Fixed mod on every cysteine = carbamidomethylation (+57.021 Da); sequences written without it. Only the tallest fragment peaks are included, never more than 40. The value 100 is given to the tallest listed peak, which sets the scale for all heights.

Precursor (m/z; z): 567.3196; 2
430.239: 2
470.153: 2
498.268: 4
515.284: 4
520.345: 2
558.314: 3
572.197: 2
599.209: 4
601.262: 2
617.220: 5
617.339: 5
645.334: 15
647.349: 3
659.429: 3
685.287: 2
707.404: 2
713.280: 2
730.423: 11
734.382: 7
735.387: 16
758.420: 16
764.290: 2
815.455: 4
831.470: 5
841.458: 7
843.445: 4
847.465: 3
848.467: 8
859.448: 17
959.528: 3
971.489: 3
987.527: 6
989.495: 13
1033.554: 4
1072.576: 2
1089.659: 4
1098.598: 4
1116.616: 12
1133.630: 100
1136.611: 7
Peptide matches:
1. [+27.9949]-RLEAFLTQK (uncertain)
Neutral mass: 1132.625 Da
Annotation: b(7)++ 430.239, b(4)+ 498.268, prec-H2O++ 558.314, a(5)+ 617.339, b(5)+ 645.334, y(6)+ 707.404, a(6)+ 730.423, b(6)+ 758.420, b(7)-H2O+ 841.458, a(8)+ 959.528, b(8)+ 987.527, prec+ 1133.630

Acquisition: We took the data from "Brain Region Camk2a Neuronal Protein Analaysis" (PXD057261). The analysed material came from Mus musculus. Experimental condition: extract: BONCAT-labelled protein enrichment (DBCO beads). Proteolysis: trypsin. Instrument | timsTOF Pro.